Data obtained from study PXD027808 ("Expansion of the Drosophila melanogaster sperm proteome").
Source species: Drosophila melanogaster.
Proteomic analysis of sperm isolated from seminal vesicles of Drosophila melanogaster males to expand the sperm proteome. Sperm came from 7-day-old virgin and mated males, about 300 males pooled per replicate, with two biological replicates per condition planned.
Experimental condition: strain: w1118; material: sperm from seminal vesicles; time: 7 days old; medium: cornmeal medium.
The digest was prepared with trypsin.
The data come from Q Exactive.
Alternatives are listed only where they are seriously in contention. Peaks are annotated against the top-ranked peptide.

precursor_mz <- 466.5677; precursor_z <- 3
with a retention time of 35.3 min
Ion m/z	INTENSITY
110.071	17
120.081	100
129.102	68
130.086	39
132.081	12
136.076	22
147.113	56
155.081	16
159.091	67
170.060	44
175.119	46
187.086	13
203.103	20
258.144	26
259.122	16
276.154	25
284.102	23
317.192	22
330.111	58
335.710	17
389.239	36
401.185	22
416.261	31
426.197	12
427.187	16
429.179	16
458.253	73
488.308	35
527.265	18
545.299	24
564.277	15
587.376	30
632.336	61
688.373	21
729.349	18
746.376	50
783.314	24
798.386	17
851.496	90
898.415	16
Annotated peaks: 147.113 y1; 527.265 y4; 898.415 y7; 258.144 b2; 129.102 y1-H2O; 130.086 y1-NH3; 110.071 Imm-H
Top hit: KELEELENEHK, more likely than not, 80%; else ESKVSSKQM(ox)TEK, less likely, 5%
The evidence is split between these peptides.
Measured neutral mass: 1396.681 Da
Probable second peptide in the scan: WNSEVAAR (2+, m/z 466.73): 175.119 y1; 317.192 y3; 416.261 y4; 632.336 y6; 746.376 y7